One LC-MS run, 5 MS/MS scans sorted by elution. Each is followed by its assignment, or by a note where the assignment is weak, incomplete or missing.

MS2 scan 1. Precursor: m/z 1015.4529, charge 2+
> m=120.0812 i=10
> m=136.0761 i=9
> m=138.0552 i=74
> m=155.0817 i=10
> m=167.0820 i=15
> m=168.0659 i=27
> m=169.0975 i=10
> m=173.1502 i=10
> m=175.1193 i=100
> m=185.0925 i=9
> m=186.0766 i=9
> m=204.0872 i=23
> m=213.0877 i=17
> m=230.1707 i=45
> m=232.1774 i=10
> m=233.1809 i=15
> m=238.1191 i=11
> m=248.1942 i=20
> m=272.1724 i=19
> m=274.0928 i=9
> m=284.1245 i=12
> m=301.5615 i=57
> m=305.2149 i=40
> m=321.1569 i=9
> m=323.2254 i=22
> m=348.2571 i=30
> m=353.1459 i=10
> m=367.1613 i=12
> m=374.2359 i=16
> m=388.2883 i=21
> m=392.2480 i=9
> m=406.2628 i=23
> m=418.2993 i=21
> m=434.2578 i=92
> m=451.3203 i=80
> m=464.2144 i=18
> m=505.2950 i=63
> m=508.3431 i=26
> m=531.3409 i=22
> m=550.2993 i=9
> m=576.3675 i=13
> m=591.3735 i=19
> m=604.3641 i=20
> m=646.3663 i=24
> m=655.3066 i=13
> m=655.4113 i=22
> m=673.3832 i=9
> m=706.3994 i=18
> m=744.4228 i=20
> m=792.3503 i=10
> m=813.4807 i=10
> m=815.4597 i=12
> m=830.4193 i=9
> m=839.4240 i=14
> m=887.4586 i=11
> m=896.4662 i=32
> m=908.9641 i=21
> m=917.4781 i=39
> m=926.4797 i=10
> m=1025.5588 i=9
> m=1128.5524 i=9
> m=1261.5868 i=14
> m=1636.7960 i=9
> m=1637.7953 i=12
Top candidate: (tmtpro)-EAVS(ph)AAS(ph)EDDIFRR - 99%
Mass error: +1.6 ppm | Cleavages seen: 6 of 13
Marked peaks:
> m=120.0812 i=10 "Imm-F"
> m=136.0761 i=9 "?"
> m=138.0552 i=74 "?"
> m=155.0817 i=10 "?"
> m=167.0820 i=15 "?"
> m=168.0659 i=27 "?"
> m=169.0975 i=10 "?"
> m=173.1502 i=10 "?"
> m=175.1193 i=100 "y1"
> m=185.0925 i=9 "?"
> m=186.0766 i=9 "?"
> m=204.0872 i=23 "?"
> m=213.0877 i=17 "?"
> m=230.1707 i=45 "?"
> m=232.1774 i=10 "?"
> m=233.1809 i=15 "?"
> m=238.1191 i=11 "?"
> m=248.1942 i=20 "?"
> m=272.1724 i=19 "?"
> m=274.0928 i=9 "?"
> m=284.1245 i=12 "?"
> m=301.5615 i=57 "?"
> m=305.2149 i=40 "whole tag"
> m=321.1569 i=9 "?"
> m=323.2254 i=22 "?"
> m=348.2571 i=30 "?"
> m=353.1459 i=10 "?"
> m=367.1613 i=12 "?"
> m=374.2359 i=16 "?"
> m=388.2883 i=21 "?"
> m=392.2480 i=9 "?"
> m=406.2628 i=23 "a1"
> m=418.2993 i=21 "?"
> m=434.2578 i=92 "b1"
> m=451.3203 i=80 "?"
> m=464.2144 i=18 "?"
> m=505.2950 i=63 "b2"
> m=508.3431 i=26 "?"
> m=531.3409 i=22 "?"
> m=550.2993 i=9 "?"
> m=576.3675 i=13 "a3"
> m=591.3735 i=19 "y4"
> m=604.3641 i=20 "b3"
> m=646.3663 i=24 "?"
> m=655.3066 i=13 "?"
> m=655.4113 i=22 "?"
> m=673.3832 i=9 "b4-98"
> m=706.3994 i=18 "y5"
> m=744.4228 i=20 "b5-98"
> m=792.3503 i=10 "?"
> m=813.4807 i=10 "?"
> m=815.4597 i=12 "b6-98"
> m=830.4193 i=9 "?"
> m=839.4240 i=14 "?"
> m=887.4586 i=11 "?"
> m=896.4662 i=32 "?"
> m=908.9641 i=21 "?"
> m=917.4781 i=39 "?"
> m=926.4797 i=10 "?"
> m=1025.5588 i=9 "?"
> m=1128.5524 i=9 "?"
> m=1261.5868 i=14 "?"
> m=1636.7960 i=9 "?"
> m=1637.7953 i=12 "?"

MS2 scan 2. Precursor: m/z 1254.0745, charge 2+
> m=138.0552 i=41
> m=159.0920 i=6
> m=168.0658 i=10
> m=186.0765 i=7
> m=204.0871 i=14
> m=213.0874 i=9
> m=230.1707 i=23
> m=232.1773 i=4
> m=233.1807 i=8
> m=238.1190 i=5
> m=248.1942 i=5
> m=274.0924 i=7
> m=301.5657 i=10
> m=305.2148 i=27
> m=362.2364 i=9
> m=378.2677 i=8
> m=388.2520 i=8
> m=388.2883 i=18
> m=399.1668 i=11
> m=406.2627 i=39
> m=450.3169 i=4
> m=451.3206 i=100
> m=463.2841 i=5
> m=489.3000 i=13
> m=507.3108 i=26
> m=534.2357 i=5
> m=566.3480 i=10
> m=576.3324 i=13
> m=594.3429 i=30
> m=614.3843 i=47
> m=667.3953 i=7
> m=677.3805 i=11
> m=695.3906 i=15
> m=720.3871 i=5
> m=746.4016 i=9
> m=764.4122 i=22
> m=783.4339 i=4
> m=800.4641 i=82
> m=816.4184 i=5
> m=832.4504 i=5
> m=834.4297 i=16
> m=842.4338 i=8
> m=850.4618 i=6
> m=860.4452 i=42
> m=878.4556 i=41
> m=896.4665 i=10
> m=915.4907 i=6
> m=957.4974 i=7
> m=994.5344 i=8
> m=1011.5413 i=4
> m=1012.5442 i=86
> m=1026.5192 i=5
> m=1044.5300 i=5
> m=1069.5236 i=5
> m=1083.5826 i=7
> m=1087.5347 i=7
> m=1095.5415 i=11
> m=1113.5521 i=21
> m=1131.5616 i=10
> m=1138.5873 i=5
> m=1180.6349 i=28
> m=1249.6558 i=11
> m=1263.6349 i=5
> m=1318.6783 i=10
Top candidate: (tmtpro)-TTSTSNPS(ph)S(ph)PAPDWYK(tmtpro) - 80%; or (tmtpro)-TTSTS(ph)NPSS(ph)PAPDWYK(tmtpro) - 20%
Positional isomers that this scan does not fully resolve.
Marked peaks (best match):
> m=138.0552 i=41 "?"
> m=159.0920 i=6 "Imm-W"
> m=168.0658 i=10 "?"
> m=186.0765 i=7 "?"
> m=204.0871 i=14 "?"
> m=213.0874 i=9 "internal PD"
> m=230.1707 i=23 "?"
> m=232.1773 i=4 "?"
> m=233.1807 i=8 "?"
> m=238.1190 i=5 "?"
> m=248.1942 i=5 "?"
> m=274.0924 i=7 "?"
> m=301.5657 i=10 "?"
> m=305.2148 i=27 "whole tag"
> m=362.2364 i=9 "?"
> m=378.2677 i=8 "a1"
> m=388.2520 i=8 "?"
> m=388.2883 i=18 "?"
> m=399.1668 i=11 "internal PDW"
> m=406.2627 i=39 "b1"
> m=450.3169 i=4 "?"
> m=451.3206 i=100 "y1"
> m=463.2841 i=5 "?"
> m=489.3000 i=13 "b2-18"
> m=507.3108 i=26 "b2"
> m=534.2357 i=5 "?"
> m=566.3480 i=10 "a3"
> m=576.3324 i=13 "b3-18"
> m=594.3429 i=30 "b3"
> m=614.3843 i=47 "y2"
> m=667.3953 i=7 "a4"
> m=677.3805 i=11 "b4-18"
> m=695.3906 i=15 "b4"
> m=720.3871 i=5 "?"
> m=746.4016 i=9 "?"
> m=764.4122 i=22 "b5-18"
> m=783.4339 i=4 "y3-17"
> m=800.4641 i=82 "y3"
> m=816.4184 i=5 "?"
> m=832.4504 i=5 "?"
> m=834.4297 i=16 "?"
> m=842.4338 i=8 "?"
> m=850.4618 i=6 "?"
> m=860.4452 i=42 "?"
> m=878.4556 i=41 "b6-18"
> m=896.4665 i=10 "b6"
> m=915.4907 i=6 "y4"
> m=957.4974 i=7 "?"
> m=994.5344 i=8 "y5-18"
> m=1011.5413 i=4 "?"
> m=1012.5442 i=86 "y5"
> m=1026.5192 i=5 "?"
> m=1044.5300 i=5 "?"
> m=1069.5236 i=5 "?"
> m=1083.5826 i=7 "y6"
> m=1087.5347 i=7 "?"
> m=1095.5415 i=11 "?"
> m=1113.5521 i=21 "?"
> m=1131.5616 i=10 "?"
> m=1138.5873 i=5 "?"
> m=1180.6349 i=28 "y7"
> m=1249.6558 i=11 "y8-98"
> m=1263.6349 i=5 "?"
> m=1318.6783 i=10 "?"

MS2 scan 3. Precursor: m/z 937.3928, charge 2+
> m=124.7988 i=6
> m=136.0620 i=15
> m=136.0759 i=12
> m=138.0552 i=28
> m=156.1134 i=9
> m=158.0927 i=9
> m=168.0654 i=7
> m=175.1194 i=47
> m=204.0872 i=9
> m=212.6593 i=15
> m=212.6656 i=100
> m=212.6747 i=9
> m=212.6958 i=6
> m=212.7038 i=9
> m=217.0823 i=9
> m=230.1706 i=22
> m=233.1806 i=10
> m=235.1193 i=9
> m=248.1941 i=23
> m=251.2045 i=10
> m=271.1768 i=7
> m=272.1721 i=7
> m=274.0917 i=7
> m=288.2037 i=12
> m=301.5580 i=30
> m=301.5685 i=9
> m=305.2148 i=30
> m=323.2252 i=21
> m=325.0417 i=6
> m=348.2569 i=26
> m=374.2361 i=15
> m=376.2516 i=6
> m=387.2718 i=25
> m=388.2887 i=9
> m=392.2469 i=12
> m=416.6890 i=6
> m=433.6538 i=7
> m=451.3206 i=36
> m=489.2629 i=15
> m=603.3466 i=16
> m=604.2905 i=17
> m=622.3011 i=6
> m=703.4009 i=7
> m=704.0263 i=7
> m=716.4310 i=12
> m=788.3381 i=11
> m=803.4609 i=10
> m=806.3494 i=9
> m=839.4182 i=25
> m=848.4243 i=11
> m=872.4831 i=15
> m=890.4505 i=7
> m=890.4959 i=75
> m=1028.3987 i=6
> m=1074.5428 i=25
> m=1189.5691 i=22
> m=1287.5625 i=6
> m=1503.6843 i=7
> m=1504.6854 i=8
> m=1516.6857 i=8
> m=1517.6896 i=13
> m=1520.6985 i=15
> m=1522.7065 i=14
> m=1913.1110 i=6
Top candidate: (tmtpro)-S(ph)DDSDS(ph)SLSEVLR - 80%; or (tmtpro)-S(ph)DDS(ph)DSSLSEVLR - 15%
Positional isomers that this scan does not fully resolve.
Marked peaks (best match):
> m=124.7988 i=6 "?"
> m=136.0620 i=15 "?"
> m=136.0759 i=12 "?"
> m=138.0552 i=28 "?"
> m=156.1134 i=9 "?"
> m=158.0927 i=9 "y1-17"
> m=168.0654 i=7 "?"
> m=175.1194 i=47 "y1"
> m=204.0872 i=9 "?"
> m=212.6593 i=15 "?"
> m=212.6656 i=100 "?"
> m=212.6747 i=9 "?"
> m=212.6958 i=6 "?"
> m=212.7038 i=9 "?"
> m=217.0823 i=9 "?"
> m=230.1706 i=22 "?"
> m=233.1806 i=10 "?"
> m=235.1193 i=9 "?"
> m=248.1941 i=23 "?"
> m=251.2045 i=10 "?"
> m=271.1768 i=7 "y2-17"
> m=272.1721 i=7 "?"
> m=274.0917 i=7 "?"
> m=288.2037 i=12 "y2"
> m=301.5580 i=30 "?"
> m=301.5685 i=9 "?"
> m=305.2148 i=30 "whole tag"
> m=323.2252 i=21 "?"
> m=325.0417 i=6 "?"
> m=348.2569 i=26 "?"
> m=374.2361 i=15 "?"
> m=376.2516 i=6 "?"
> m=387.2718 i=25 "y3"
> m=388.2887 i=9 "?"
> m=392.2469 i=12 "?"
> m=416.6890 i=6 "?"
> m=433.6538 i=7 "?"
> m=451.3206 i=36 "?"
> m=489.2629 i=15 "b2-98"
> m=603.3466 i=16 "y5"
> m=604.2905 i=17 "b3-98"
> m=622.3011 i=6 "?"
> m=703.4009 i=7 "?"
> m=704.0263 i=7 "?"
> m=716.4310 i=12 "y6"
> m=788.3381 i=11 "?"
> m=803.4609 i=10 "y7"
> m=806.3494 i=9 "b5-98"
> m=839.4182 i=25 "?"
> m=848.4243 i=11 "?"
> m=872.4831 i=15 "y8-98"
> m=890.4505 i=7 "?"
> m=890.4959 i=75 "?"
> m=1028.3987 i=6 "?"
> m=1074.5428 i=25 "y10-98"
> m=1189.5691 i=22 "y11-98"
> m=1287.5625 i=6 "?"
> m=1503.6843 i=7 "?"
> m=1504.6854 i=8 "?"
> m=1516.6857 i=8 "?"
> m=1517.6896 i=13 "?"
> m=1520.6985 i=15 "?"
> m=1522.7065 i=14 "?"
> m=1913.1110 i=6 "?"

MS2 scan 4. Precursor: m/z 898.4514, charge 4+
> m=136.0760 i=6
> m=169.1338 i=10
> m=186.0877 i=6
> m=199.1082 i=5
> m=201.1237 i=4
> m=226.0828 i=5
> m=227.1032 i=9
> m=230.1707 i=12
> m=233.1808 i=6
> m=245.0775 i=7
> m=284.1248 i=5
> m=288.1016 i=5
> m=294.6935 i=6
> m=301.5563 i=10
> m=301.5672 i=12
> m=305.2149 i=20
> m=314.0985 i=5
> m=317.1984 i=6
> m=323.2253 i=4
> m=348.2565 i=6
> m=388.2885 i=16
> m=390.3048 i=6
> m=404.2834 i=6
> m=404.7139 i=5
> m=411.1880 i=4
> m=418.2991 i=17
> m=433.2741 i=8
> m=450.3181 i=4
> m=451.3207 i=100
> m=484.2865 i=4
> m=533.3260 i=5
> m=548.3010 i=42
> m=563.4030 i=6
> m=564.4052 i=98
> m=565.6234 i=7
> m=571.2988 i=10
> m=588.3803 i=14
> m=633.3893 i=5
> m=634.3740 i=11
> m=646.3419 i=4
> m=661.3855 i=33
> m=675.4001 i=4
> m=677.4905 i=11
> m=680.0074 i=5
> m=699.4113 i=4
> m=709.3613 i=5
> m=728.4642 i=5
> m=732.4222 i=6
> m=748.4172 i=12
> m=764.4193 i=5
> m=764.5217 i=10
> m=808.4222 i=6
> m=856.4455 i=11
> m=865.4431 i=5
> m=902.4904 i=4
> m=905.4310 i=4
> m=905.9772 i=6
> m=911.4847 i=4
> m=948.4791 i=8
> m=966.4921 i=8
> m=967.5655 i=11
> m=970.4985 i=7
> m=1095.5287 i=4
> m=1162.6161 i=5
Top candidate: (tmtpro)-QDIM(ox)GTPVPETTLYHTFQQS(ph)SLQHK(tmtpro) - 20%; or (tmtpro)-QDIM(ox)GTPVPETTLYHTFQQSS(ph)LQHK(tmtpro) - 20%; or (tmtpro)-QDIM(ox)GTPVPETTLY(ph)HTFQQSSLQHK(tmtpro) - 15%; or (tmtpro)-QDIM(ox)GTPVPETTLYHT(ph)FQQSSLQHK(tmtpro) - 10%
Positional isomers that this scan does not fully resolve.
Marked peaks (best match):
> m=136.0760 i=6 "Imm-Y"
> m=169.1338 i=10 "?"
> m=186.0877 i=6 "?"
> m=199.1082 i=5 "?"
> m=201.1237 i=4 "?"
> m=226.0828 i=5 "?"
> m=227.1032 i=9 "?"
> m=230.1707 i=12 "?"
> m=233.1808 i=6 "?"
> m=245.0775 i=7 "?"
> m=284.1248 i=5 "?"
> m=288.1016 i=5 "?"
> m=294.6935 i=6 "y2(2+)"
> m=301.5563 i=10 "?"
> m=301.5672 i=12 "?"
> m=305.2149 i=20 "whole tag"
> m=314.0985 i=5 "?"
> m=317.1984 i=6 "?"
> m=323.2253 i=4 "?"
> m=348.2565 i=6 "?"
> m=388.2885 i=16 "?"
> m=390.3048 i=6 "?"
> m=404.2834 i=6 "?"
> m=404.7139 i=5 "?"
> m=411.1880 i=4 "?"
> m=418.2991 i=17 "?"
> m=433.2741 i=8 "b1"
> m=450.3181 i=4 "?"
> m=451.3207 i=100 "y1"
> m=484.2865 i=4 "?"
> m=533.3260 i=5 "?"
> m=548.3010 i=42 "b2"
> m=563.4030 i=6 "?"
> m=564.4052 i=98 "?"
> m=565.6234 i=7 "?"
> m=571.2988 i=10 "?"
> m=588.3803 i=14 "y2"
> m=633.3893 i=5 "a3"
> m=634.3740 i=11 "?"
> m=646.3419 i=4 "?"
> m=661.3855 i=33 "b3"
> m=675.4001 i=4 "?"
> m=677.4905 i=11 "?"
> m=680.0074 i=5 "?"
> m=699.4113 i=4 "y3-17"
> m=709.3613 i=5 "?"
> m=728.4642 i=5 "?"
> m=732.4222 i=6 "?"
> m=748.4172 i=12 "?"
> m=764.4193 i=5 "?"
> m=764.5217 i=10 "?"
> m=808.4222 i=6 "b4"
> m=856.4455 i=11 "?"
> m=865.4431 i=5 "b5"
> m=902.4904 i=4 "b6-64"
> m=905.4310 i=4 "?"
> m=905.9772 i=6 "?"
> m=911.4847 i=4 "?"
> m=948.4791 i=8 "b6-18"
> m=966.4921 i=8 "b6"
> m=967.5655 i=11 "?"
> m=970.4985 i=7 "?"
> m=1095.5287 i=4 "?"
> m=1162.6161 i=5 "b8"

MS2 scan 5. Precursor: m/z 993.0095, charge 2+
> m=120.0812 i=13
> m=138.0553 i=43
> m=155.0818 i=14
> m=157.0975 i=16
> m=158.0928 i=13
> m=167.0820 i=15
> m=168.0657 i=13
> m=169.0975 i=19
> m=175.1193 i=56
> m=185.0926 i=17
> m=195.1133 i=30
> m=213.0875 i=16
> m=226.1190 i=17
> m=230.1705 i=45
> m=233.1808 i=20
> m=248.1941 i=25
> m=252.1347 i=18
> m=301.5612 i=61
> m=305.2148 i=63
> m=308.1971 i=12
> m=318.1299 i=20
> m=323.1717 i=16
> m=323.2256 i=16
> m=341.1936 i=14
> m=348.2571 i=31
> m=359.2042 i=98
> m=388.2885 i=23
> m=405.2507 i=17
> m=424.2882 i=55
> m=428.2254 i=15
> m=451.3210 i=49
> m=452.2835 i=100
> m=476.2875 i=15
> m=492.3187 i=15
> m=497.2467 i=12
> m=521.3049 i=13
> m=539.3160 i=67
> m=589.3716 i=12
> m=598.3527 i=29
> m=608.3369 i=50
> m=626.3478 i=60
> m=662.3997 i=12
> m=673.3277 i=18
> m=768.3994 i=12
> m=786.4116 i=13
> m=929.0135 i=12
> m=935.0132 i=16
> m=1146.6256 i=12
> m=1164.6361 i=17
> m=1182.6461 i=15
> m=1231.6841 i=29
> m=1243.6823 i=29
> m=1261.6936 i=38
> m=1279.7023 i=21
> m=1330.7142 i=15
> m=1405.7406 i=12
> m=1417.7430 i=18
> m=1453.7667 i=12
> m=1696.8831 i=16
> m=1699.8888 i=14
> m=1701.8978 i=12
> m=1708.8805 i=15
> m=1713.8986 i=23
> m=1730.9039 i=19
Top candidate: (tmtpro)-FSSPPPLAIGTSS(ph)PSR - 95%
Mass error: +2.7 ppm | Cleavages seen: 5 of 15
Marked peaks:
> m=120.0812 i=13 "Imm-F"
> m=138.0553 i=43 "?"
> m=155.0818 i=14 "?"
> m=157.0975 i=16 "internal SP-28"
> m=158.0928 i=13 "y1-17"
> m=167.0820 i=15 "internal SP-18"
> m=168.0657 i=13 "?"
> m=169.0975 i=19 "?"
> m=175.1193 i=56 "y1"
> m=185.0926 i=17 "internal SP"
> m=195.1133 i=30 "internal PP"
> m=213.0875 i=16 "?"
> m=226.1190 i=17 "?"
> m=230.1705 i=45 "?"
> m=233.1808 i=20 "?"
> m=248.1941 i=25 "?"
> m=252.1347 i=18 "?"
> m=301.5612 i=61 "?"
> m=305.2148 i=63 "whole tag"
> m=308.1971 i=12 "internal PPL"
> m=318.1299 i=20 "?"
> m=323.1717 i=16 "?"
> m=323.2256 i=16 "?"
> m=341.1936 i=14 "y3-18"
> m=348.2571 i=31 "?"
> m=359.2042 i=98 "y3"
> m=388.2885 i=23 "?"
> m=405.2507 i=17 "internal PPPL"
> m=424.2882 i=55 "a1"
> m=428.2254 i=15 "y4-98"
> m=451.3210 i=49 "?"
> m=452.2835 i=100 "b1"
> m=476.2875 i=15 "internal PPPLA"
> m=492.3187 i=15 "internal PPLAI"
> m=497.2467 i=12 "?"
> m=521.3049 i=13 "b2-18"
> m=539.3160 i=67 "b2"
> m=589.3716 i=12 "internal PPPLAI"
> m=598.3527 i=29 "a3"
> m=608.3369 i=50 "b3-18"
> m=626.3478 i=60 "b3"
> m=662.3997 i=12 "?"
> m=673.3277 i=18 "y7-98"
> m=768.3994 i=12 "?"
> m=786.4116 i=13 "y8-98"
> m=929.0135 i=12 "?"
> m=935.0132 i=16 "?"
> m=1146.6256 i=12 "?"
> m=1164.6361 i=17 "y12-98"
> m=1182.6461 i=15 "?"
> m=1231.6841 i=29 "?"
> m=1243.6823 i=29 "?"
> m=1261.6936 i=38 "y13-98"
> m=1279.7023 i=21 "?"
> m=1330.7142 i=15 "?"
> m=1405.7406 i=12 "?"
> m=1417.7430 i=18 "?"
> m=1453.7667 i=12 "?"
> m=1696.8831 i=16 "?"
> m=1699.8888 i=14 "?"
> m=1701.8978 i=12 "?"
> m=1708.8805 i=15 "?"
> m=1713.8986 i=23 "?"
> m=1730.9039 i=19 "?"

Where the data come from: In terms of species, the sample is from Mus musculus. Brains lysed, digested, labeled with 16 TMT tags and pooled; basic pH RP fractionation, 95% phosphopeptide enrichment and 5% whole proteome; nano-LC 2.5 h (proteome) or 4 h (phospho) gradient on Q Exactive HF. Conditions of this sample: material: brain. The proteins had been digested by trypsin. Fragmentation: HCD; instrument: Q Exactive HF.